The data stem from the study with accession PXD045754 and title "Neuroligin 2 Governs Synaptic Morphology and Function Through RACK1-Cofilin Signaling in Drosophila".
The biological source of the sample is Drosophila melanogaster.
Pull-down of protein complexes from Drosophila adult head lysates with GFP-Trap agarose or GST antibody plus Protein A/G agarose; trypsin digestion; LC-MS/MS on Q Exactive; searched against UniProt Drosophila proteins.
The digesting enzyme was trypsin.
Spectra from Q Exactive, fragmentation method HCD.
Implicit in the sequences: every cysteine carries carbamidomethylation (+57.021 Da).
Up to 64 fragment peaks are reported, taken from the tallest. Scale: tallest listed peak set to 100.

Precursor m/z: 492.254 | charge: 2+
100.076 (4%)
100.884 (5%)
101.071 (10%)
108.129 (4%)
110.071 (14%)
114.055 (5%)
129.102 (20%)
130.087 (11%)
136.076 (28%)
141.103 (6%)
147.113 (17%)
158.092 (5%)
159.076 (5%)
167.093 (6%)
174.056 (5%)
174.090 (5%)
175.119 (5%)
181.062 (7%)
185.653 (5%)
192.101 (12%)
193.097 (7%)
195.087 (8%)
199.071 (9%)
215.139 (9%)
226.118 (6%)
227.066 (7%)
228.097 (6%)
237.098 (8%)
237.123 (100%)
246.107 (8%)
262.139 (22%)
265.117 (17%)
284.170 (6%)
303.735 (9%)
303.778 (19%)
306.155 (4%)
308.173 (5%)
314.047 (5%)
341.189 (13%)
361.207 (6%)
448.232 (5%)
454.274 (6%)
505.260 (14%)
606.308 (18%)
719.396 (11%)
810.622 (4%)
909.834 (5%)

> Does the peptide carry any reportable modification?
No, nothing to report.

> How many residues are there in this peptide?
The peptide is 9 residues long.

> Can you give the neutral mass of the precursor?
The expression (m/z − 1.00728) × 2 evaluates to 982.493 Da.

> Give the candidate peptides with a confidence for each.
TYITGSVDK
Conf.: 0.99

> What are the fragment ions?
a2	237.123
imm Y	136.076
y2	262.139
y1-H2O	129.102
y6	606.308
b2	265.117
y1	147.113
y5	505.260
y1-NH3	130.087
y7	719.396
int(IT)	215.139
int(TGS)	246.107
int(TGS-H2O)	228.097
y3	361.207
int(TG)	159.076